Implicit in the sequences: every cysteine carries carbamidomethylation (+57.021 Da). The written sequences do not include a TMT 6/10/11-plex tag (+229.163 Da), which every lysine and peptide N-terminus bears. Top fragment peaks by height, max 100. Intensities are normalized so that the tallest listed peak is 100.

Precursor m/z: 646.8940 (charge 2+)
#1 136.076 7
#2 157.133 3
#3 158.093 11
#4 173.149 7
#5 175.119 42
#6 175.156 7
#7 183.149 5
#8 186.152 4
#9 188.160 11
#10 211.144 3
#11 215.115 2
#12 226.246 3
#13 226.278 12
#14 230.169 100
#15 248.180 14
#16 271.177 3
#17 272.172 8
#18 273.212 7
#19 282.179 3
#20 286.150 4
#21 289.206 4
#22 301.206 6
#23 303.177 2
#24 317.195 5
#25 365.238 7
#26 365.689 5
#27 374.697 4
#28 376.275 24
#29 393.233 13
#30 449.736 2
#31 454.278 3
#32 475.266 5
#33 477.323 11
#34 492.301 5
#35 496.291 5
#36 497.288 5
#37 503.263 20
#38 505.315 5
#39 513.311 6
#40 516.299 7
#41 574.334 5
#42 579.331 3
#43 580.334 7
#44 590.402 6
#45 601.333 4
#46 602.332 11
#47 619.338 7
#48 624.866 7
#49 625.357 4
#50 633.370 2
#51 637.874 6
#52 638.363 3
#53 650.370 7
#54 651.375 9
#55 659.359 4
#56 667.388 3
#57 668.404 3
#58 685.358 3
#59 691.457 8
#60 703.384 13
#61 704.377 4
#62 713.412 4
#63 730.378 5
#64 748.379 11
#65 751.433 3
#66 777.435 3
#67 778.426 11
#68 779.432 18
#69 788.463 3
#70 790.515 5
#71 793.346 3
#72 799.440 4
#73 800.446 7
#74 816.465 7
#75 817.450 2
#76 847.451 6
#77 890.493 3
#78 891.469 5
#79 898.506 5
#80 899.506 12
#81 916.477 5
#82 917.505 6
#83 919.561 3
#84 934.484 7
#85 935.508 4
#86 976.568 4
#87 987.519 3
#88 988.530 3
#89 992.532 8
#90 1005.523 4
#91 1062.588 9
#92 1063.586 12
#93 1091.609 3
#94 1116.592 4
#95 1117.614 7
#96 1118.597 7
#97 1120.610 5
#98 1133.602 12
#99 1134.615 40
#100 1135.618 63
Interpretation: SGEVTLTK - very strong, 99%
Modifications: only the fixed ones
Monoisotopic mass: 1291.7753 Da
Explained intensity: 29%
Protein match: Histone-lysine N-methyltransferase EHMT2 (EHMT2, Q96KQ7)
Organism: Homo sapiens
Measured neutral mass: 1291.773 Da
Identified fragments: cleaved tag at 230.169, a1 at 289.206, y1 at 376.275, a3 at 475.266, y2 at 477.323, b3 at 503.263, a4 at 574.334, y3 at 590.402, b4 at 602.332, y4 at 691.457, b5 at 703.384, a6 at 788.463, y5 at 790.515, b6 at 816.465, b7-H2O at 899.506, b7 at 917.505, y6 at 919.561

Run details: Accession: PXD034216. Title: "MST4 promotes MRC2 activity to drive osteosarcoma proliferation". organism=Homo sapiens. Sample details: strain: SaOS-2; material: osteosarcoma cells; tmt mix: MST4 overexpression and empty vector control, three replicates each. Digestion was done with trypsin. MS2 spectra: HCD, acquired on Orbitrap Fusion.